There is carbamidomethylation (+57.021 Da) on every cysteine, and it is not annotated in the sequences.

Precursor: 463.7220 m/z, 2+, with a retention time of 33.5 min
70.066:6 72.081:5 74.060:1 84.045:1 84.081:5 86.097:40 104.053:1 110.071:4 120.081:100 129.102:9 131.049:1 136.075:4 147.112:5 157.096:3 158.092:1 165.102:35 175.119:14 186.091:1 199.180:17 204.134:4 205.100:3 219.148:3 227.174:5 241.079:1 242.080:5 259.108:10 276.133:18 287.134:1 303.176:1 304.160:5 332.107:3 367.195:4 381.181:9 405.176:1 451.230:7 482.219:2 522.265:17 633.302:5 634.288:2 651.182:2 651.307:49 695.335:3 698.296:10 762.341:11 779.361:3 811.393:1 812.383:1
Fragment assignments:
  175.119 y(1) +R
  304.160 y(2) +E
  451.230 y(3) +F
  522.265 y(4) +A
  651.307 y(5) +E
  779.361 y(6) +Q
  276.133 b(2) +FQ
  405.176 b(3) +E
  158.092 y(1)-17
  287.134 y(2)-17
  633.302 y(5)-18
  762.341 y(6)-17
  381.181 y(6)-18^2+
  259.108 b(2)-17
  84.045 imm(E-18)
  120.081 imm(F)
Suggested sequence: FQEAFER
Assignment confidence: confident
Lower-ranked matches: nothing close
Formula: C42H59N11O13
Precursor error: +0.1 ppm
Matched intensity: 58%
Bond coverage: 6 of 6
Order not shown by the fragments: none

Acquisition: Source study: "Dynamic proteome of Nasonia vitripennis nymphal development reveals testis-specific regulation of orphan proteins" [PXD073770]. The biological material was derived from Nasonia vitripennis. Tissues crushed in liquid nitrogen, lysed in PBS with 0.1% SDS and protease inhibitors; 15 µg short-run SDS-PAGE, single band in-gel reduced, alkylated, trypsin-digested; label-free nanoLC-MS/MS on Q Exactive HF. The proteins underwent trypsin digestion. Measured on Q Exactive HF.